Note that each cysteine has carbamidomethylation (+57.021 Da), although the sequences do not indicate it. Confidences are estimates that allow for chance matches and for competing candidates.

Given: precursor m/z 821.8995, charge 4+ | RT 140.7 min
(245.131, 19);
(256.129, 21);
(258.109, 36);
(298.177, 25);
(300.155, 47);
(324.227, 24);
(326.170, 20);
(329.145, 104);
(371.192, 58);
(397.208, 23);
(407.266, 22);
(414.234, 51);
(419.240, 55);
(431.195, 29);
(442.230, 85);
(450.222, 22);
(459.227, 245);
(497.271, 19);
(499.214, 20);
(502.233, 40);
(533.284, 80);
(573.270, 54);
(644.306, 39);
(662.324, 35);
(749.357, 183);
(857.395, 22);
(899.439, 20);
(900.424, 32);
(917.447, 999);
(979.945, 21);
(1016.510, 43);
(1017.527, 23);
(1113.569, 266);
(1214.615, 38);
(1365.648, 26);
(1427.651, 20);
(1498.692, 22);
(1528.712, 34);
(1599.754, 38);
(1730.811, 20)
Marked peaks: y3 at 419.24; y4 at 533.28; y5 at 662.32; y6 at 749.36; y8 at 917.45; y8++ at 459.23; y9 at 1016.51; y10 at 1113.57; y11 at 1214.62; b4 at 329.15; b5 at 442.23; b6 at 573.27; b7 at 644.31; y8-H2O at 899.44; y8-NH3 at 900.42; y8-H2O++ at 450.22; a5 at 414.23; internal-LM at 245.13; internal-PAS at 256.13; internal-AAD at 258.11; internal-TPV at 298.18; internal-ADL at 300.16; internal-PLL at 324.23; internal-DPL at 326.17; internal-AADL at 371.19; internal-ADLM at 431.20; internal-PASEN at 499.21
Best match: AAADLMAYCEAHAKEDPLLTPVPASENPFR (confidence 0.90)
Molecular formula: C144H222N38O46S2 | Monoisotopic mass: 3283.5642 Da | Share of listed intensity explained: 89% | Bonds covered: 12 of 29 | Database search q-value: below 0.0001 | Protein's organism: Mus musculus | Precursor neutral mass: 3283.569 Da | Stretches of unproven order: A1-D4, Y8-L19, P23-A24, P28-R30

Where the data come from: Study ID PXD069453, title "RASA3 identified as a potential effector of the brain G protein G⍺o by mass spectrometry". Species sampled: Mus musculus. The digestion used trypsin. The mass spectrometer was Q Exactive Plus.